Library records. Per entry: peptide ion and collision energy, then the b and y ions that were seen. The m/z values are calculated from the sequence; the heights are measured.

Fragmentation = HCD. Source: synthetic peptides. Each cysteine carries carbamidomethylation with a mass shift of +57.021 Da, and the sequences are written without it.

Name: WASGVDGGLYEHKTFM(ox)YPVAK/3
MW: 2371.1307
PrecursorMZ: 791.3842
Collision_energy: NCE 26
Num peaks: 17
147.113 12 y1
218.150 6 y2
258.124 41 b2
345.156 10 b3
414.271 11 y4
501.246 5 b5
619.324 8 y10^2
724.370 6 y6
850.429 8 y14^2
878.940 33 y15^2
936.453 51 y16^2
972.486 7 y8
985.988 10 y17^2
1014.498 29 y18^2
1058.014 100 y19^2
1093.533 27 y20^2
1366.682 5 y11

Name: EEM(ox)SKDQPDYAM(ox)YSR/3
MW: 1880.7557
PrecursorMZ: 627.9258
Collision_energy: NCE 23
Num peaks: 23
175.119 2 y1
259.092 6 b2
262.151 7 y2
286.628 5 y4^2
322.147 12 y5^2
368.645 2 b6^2
403.679 21 y6^2
406.128 2 b3
425.214 18 y3
509.719 100 y8^2
538.714 5 b9^2
572.250 37 y4
620.245 3 b10^2
643.287 63 y5
655.764 3 b11^2
695.309 7 y11^2
738.825 28 y12^2
806.350 47 y6
812.343 26 y13^2
864.340 13 b7
921.377 16 y7
1018.430 24 y8
1076.420 2 b9

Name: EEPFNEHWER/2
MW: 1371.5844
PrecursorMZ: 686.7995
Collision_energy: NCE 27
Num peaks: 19
175.119 4 y1
259.092 6 b2
304.162 3 y2
356.145 1 b3
435.696 2 y6^2
490.241 6 y3
503.214 1 b4
509.230 3 y7^2
557.757 100 y8^2
622.278 1 y9^2
627.300 8 y4
746.299 1 b6
756.342 4 y5
870.385 8 y6
883.358 1 b7
1017.454 4 y7
1069.437 1 b8
1114.506 14 y8
1198.480 1 b9

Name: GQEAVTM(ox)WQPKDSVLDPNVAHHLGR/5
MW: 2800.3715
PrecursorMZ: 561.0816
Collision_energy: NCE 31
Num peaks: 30
175.119 5 y1
186.087 21 b2
232.140 5 y2
241.645 2 y4^2
310.175 4 y5^2
315.130 8 b3
334.186 33 y9^3
345.224 5 y3
345.693 4 y6^2
372.528 2 y10^3
386.167 4 b4
395.228 6 y7^2
452.249 8 y8^2
482.283 12 y4
485.235 5 b5
500.775 100 y9^2
558.289 23 y10^2
585.648 8 y16^3
614.831 17 y11^2
619.342 14 y5
690.379 20 y6
707.881 3 y13^2
737.835 3 b13^2
739.372 5 y19^3
765.395 3 y14^2
773.055 8 y20^3
789.448 5 y7
877.968 4 y16^2
903.491 3 y8
1000.544 5 y9

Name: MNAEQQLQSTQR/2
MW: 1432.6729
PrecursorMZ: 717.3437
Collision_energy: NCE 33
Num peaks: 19
175.119 25 y1
246.091 100 b2
303.178 16 y2
317.128 60 b3
404.225 25 y3
446.170 21 b4
491.257 97 y4
494.762 3 y8^2
559.283 2 y9^2
574.229 11 b5
619.316 80 y5
702.288 8 b6
732.400 91 y6
860.458 75 y7
943.430 2 b8
988.517 82 y8
1117.560 46 y9
1188.597 43 y10
1302.640 6 y11

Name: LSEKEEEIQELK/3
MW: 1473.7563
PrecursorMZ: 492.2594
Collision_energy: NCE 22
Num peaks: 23
147.113 2 y1
201.123 8 b2
259.153 1 y4^2
260.197 5 y2
315.695 4 y5^2
358.677 2 b6^2
389.239 3 y3
423.198 5 b7^2
479.740 2 b8^2
517.298 14 y4
543.769 1 b9^2
573.306 5 y9^2
587.304 1 b5
608.291 2 b10^2
630.382 7 y5
637.827 32 y10^2
681.343 100 y11^2
716.346 2 b6
759.425 3 y6
845.389 12 b7
888.467 1 y7
958.473 2 b8
1017.510 2 y8

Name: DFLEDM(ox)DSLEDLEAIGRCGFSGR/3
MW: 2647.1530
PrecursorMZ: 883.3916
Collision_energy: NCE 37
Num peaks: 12
175.119 40 y1
263.103 100 b2
448.711 24 y8^2
540.772 42 y10^2
605.293 17 y11^2
661.835 86 y12^2
683.293 15 y6
719.349 26 y13^2
783.870 24 y14^2
840.412 33 y15^2
883.928 75 y16^2
941.442 34 y17^2

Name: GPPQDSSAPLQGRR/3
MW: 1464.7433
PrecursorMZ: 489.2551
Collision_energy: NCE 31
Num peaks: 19
155.081 11 b2
175.119 1 y1
252.134 1 b3
363.722 1 y6^2
380.193 1 b4
388.242 1 y3
399.241 1 y7^2
442.757 1 y8^2
486.273 13 y9^2
495.220 1 b5
516.300 1 y4
543.786 9 y10^2
607.815 9 y11^2
656.342 100 y12^2
726.437 1 y6
797.474 1 y7
884.506 1 y8
971.538 1 y9
1086.565 1 y10

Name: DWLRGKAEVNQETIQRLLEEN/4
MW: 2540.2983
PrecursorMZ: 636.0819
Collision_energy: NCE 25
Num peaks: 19
133.061 55 y1
262.103 8 y2
391.146 6 y3
433.226 4 b11^3
476.241 5 b12^3
509.923 14 b13^3
585.307 12 b10^2
622.828 5 y10^2
642.338 29 b16^3
649.336 11 b11^2
680.032 64 b17^3
713.857 21 b12^2
717.727 85 b18^3
760.741 100 b19^3
764.381 28 b13^2
773.415 7 y6
803.756 95 b20^3
820.923 9 b14^2
901.474 7 y7

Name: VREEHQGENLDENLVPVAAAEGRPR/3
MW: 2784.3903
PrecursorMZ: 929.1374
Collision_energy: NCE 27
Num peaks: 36
175.119 3 y1
243.151 10 y4^2
272.172 12 y2
343.191 3 y6^2
378.709 3 y7^2
414.228 6 y8^2
485.294 11 y4
512.288 58 y10^2
514.262 12 b4
540.247 4 b9^2
561.823 7 y11^2
614.337 5 y5
651.321 4 b5
654.302 10 b11^2
675.386 19 y13^2
718.824 15 b12^2
739.907 65 y14^2
756.411 6 y7
775.845 65 b13^2
779.379 4 b6
827.448 8 y8
832.387 100 b14^2
881.921 86 b15^2
910.984 11 y17^2
965.444 8 b8
1004.016 7 y19^2
1015.500 4 b18^2
1023.569 89 y10
1051.019 4 b19^2
1122.638 6 y11
1136.575 9 y21^2
1151.059 8 b21^2
1257.620 7 b23^2
1307.597 24 b11
1436.640 4 b12
1762.835 11 b15

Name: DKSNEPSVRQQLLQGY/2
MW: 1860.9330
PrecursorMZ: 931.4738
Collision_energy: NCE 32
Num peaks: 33
182.081 32 y1
239.103 10 y2
244.129 45 b2
331.161 19 b3
367.161 28 y3
445.204 15 b4
480.245 9 y4
571.283 4 b10^2
574.247 42 b5
593.329 3 y5
635.313 29 b11^2
644.854 2 y11^2
671.299 3 b6
691.855 38 b12^2
721.388 1 y6
748.397 30 b13^2
758.332 2 b7
812.426 34 b14^2
840.937 10 b15^2
849.446 2 y7
857.400 5 b8
873.960 9 y15^2
1005.548 19 y8
1013.501 7 b9
1104.616 6 y9
1141.560 4 b10
1191.648 9 y10
1269.618 11 b11
1288.701 100 y11
1382.702 9 b12
1417.743 6 y12
1495.786 3 b13
1531.786 2 y13